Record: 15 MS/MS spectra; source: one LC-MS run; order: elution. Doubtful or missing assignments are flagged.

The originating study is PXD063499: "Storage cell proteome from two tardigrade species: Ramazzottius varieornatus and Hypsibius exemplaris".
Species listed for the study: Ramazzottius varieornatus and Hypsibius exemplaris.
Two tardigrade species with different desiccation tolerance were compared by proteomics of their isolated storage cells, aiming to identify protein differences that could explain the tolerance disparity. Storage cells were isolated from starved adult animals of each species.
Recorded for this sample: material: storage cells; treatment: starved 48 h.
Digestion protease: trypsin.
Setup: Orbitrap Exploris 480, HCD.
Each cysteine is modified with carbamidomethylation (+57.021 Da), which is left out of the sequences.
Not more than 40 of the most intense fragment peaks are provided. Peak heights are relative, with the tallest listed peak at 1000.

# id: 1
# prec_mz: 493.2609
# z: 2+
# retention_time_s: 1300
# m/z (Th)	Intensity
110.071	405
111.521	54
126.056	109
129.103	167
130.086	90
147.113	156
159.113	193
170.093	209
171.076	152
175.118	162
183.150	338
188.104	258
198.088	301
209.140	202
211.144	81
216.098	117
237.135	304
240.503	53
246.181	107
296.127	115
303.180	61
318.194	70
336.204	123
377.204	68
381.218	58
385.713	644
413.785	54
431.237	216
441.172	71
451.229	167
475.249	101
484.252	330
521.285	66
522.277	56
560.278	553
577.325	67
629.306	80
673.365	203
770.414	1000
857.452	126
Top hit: QSPIEQQR [probable]
What each peak is: y1+ at 175.12, internal PI-CO at 183.15, a2+ at 188.10, b2-H2O+ at 198.09, internal PI at 211.14, b2+ at 216.10, b3-NH3+ at 296.13, y2+ at 303.18, y6-NH3++ at 377.20, y6++ at 385.71, y3+ at 431.24, parent-H2O++ at 484.25, y4+ at 560.28, y5+ at 673.37, y6+ at 770.41, y7+ at 857.45

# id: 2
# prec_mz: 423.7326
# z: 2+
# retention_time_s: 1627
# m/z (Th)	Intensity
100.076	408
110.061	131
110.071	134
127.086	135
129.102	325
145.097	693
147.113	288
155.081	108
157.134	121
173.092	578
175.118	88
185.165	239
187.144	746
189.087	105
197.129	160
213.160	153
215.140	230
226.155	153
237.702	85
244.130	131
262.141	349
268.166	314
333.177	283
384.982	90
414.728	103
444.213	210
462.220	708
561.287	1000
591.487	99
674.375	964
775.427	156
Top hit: ATLVEADK [secure]
What each peak is: y1-H2O+ at 129.10, a2+ at 145.10, y1+ at 147.11, b2-H2O+ at 155.08, b2+ at 173.09, internal LV-CO at 185.17, internal TL-CO at 187.14, internal TL-H2O at 197.13, internal LV at 213.16, internal TL at 215.14, y2-H2O+ at 244.13, y2+ at 262.14, b3-H2O+ at 268.17, y3+ at 333.18, parent-H2O++ at 414.73, y4-H2O+ at 444.21, y4+ at 462.22, y5+ at 561.29, y6+ at 674.38, y7+ at 775.43

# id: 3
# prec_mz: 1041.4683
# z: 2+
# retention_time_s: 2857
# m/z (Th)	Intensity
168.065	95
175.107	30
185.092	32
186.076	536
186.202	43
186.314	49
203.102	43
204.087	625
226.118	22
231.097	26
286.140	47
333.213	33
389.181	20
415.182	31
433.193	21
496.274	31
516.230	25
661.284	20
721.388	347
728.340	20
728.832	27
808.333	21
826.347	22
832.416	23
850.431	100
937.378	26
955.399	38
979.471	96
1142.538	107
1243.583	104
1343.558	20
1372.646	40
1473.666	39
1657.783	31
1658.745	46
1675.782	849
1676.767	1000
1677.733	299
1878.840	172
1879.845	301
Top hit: unidentified

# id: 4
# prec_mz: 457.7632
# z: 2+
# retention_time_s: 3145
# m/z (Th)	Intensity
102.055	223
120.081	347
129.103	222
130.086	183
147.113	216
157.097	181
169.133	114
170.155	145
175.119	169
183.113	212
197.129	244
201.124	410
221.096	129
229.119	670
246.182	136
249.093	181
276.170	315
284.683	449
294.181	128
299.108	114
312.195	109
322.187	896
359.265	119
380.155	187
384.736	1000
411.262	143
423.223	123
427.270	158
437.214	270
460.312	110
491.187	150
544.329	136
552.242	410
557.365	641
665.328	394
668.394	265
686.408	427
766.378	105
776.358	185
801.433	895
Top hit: LDEPTLVK [secure]
What each peak is: immonium E at 102.06, y1-H2O+ at 129.10, y1-NH3+ at 130.09, y1+ at 147.11, a2+ at 201.12, b2+ at 229.12, y2+ at 246.18, y3+ at 359.27, internal PTLV at 411.26, y4+ at 460.31, y5+ at 557.37, y6-H2O+ at 668.39, y6+ at 686.41, y7+ at 801.43

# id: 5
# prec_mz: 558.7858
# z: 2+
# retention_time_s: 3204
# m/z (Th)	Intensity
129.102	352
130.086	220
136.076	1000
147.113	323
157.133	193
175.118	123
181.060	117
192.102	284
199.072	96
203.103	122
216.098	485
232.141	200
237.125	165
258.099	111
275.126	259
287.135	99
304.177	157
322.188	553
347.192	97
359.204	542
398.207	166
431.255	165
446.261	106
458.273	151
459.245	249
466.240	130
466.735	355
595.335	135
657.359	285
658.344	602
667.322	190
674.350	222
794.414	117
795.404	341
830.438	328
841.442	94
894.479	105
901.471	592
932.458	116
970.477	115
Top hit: SQAGVDVLDGR [favoured]
What each peak is: y1+ at 175.12, b2-NH3+ at 199.07, b2+ at 216.10, y2+ at 232.14, b3+ at 287.14, y6+ at 674.35, y8+ at 830.44, y9+ at 901.47

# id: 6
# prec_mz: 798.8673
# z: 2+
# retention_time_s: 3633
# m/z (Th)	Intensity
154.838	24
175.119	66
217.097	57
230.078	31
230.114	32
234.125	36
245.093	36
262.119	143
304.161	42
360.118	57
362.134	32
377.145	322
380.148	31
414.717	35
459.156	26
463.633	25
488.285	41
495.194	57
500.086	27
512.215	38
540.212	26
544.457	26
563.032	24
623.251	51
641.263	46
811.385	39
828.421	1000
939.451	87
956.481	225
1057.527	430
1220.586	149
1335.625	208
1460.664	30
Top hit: unknown

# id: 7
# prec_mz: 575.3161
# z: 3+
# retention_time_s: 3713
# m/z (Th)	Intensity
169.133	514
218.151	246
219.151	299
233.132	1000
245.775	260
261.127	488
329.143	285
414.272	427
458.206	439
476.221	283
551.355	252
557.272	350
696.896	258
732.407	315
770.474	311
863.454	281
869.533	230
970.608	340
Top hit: M[Oxidation]LAASTYTVIKDPVAK [probable]
What each peak is: y2+ at 218.15, a2+ at 233.13, b2+ at 261.13, y4+ at 414.27, y13++ at 696.90, y14++ at 732.41, y7+ at 770.47, y8+ at 869.53, y9+ at 970.61

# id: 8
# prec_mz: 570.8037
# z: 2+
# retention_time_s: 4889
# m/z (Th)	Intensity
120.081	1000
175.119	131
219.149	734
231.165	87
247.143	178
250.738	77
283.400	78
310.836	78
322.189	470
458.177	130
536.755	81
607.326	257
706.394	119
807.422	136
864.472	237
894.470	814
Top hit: FVSTVGIDFR [probable]
What each peak is: immonium F at 120.08, y1+ at 175.12, a2+ at 219.15, b2+ at 247.14, y2+ at 322.19, y5+ at 607.33, y6+ at 706.39, y7+ at 807.42, y8+ at 894.47

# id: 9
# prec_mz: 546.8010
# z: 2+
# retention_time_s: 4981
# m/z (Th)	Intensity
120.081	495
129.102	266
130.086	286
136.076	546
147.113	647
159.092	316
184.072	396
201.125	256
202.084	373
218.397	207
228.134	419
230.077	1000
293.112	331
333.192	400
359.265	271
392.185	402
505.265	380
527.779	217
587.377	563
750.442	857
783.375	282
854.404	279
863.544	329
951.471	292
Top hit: NDLYEVLVK [probable]
What each peak is: y1-H2O+ at 129.10, y1-NH3+ at 130.09, immonium Y at 136.08, y1+ at 147.11, a2+ at 202.08, b2+ at 230.08, internal YE at 293.11, y3+ at 359.27, internal LYEV at 505.27, y5+ at 587.38, y6+ at 750.44

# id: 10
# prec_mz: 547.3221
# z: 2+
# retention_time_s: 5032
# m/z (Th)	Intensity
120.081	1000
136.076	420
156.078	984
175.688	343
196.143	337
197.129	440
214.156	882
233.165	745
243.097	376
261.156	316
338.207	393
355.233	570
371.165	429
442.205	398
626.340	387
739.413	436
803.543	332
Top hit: QLLLALASQH [favoured]
What each peak is: y1+ at 156.08, a2+ at 214.16, b3-NH3+ at 338.21, b3+ at 355.23, y3+ at 371.17, y4+ at 442.21, y7+ at 739.41

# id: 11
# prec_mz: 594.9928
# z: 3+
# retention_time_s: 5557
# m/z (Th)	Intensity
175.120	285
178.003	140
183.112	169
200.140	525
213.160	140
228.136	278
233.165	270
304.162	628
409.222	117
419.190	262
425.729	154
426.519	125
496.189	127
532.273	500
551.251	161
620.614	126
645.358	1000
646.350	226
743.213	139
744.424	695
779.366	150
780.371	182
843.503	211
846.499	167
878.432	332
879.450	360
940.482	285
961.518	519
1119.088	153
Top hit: IAQQLGAEEVVLLDER [probable]
What each peak is: y1+ at 175.12, internal VL at 213.16, y2+ at 304.16, y3+ at 419.19, y4+ at 532.27, y5+ at 645.36, y6+ at 744.42, y7+ at 843.50, b9+ at 940.48

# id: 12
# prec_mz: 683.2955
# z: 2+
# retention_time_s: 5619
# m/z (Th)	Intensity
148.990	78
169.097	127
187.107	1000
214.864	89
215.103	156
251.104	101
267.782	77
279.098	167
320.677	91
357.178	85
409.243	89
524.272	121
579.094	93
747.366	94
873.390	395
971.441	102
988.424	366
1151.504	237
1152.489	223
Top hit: DVYDSFDDYVK [probable]
What each peak is: a2+ at 187.11, b2+ at 215.10, internal YD-CO at 251.10, internal YD at 279.10, y3+ at 409.24, y4+ at 524.27, y7+ at 873.39, y8+ at 988.42, y9+ at 1151.50

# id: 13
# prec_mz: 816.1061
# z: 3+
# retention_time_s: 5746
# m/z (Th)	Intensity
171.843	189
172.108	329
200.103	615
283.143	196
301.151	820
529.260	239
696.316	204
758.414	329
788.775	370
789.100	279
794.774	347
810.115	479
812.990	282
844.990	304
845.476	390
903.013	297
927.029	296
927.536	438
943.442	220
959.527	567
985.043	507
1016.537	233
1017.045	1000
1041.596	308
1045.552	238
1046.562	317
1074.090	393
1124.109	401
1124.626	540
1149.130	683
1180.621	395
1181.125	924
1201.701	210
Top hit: unknown

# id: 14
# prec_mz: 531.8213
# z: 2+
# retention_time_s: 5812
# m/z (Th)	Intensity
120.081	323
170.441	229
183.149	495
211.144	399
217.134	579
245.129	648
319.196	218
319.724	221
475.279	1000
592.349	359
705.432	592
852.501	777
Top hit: LPFIAFQVK [probable]
What each peak is: immonium F at 120.08, a2+ at 183.15, b2+ at 211.14, internal PF-CO at 217.13, internal PF at 245.13, y8++ at 475.28, y5+ at 592.35, y6+ at 705.43, y7+ at 852.50

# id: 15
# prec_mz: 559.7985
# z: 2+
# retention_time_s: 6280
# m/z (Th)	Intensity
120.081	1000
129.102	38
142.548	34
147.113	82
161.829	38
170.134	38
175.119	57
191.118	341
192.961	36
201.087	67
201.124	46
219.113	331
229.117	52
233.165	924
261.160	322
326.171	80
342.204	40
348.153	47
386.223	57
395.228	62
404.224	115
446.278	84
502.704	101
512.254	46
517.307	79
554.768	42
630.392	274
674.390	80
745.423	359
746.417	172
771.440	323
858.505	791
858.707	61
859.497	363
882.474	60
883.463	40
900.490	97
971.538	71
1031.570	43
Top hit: FAEPLDWLK [probable]
What each peak is: immonium F at 120.08, y1-H2O+ at 129.10, y1+ at 147.11, a2+ at 191.12, b2+ at 219.11, internal PLD at 326.17, b3+ at 348.15, y6++ at 386.22, y3+ at 446.28, internal PLDW at 512.25, y5+ at 674.39, y6+ at 771.44, y7-H2O+ at 882.47, y7-NH3+ at 883.46, y7+ at 900.49, y8+ at 971.54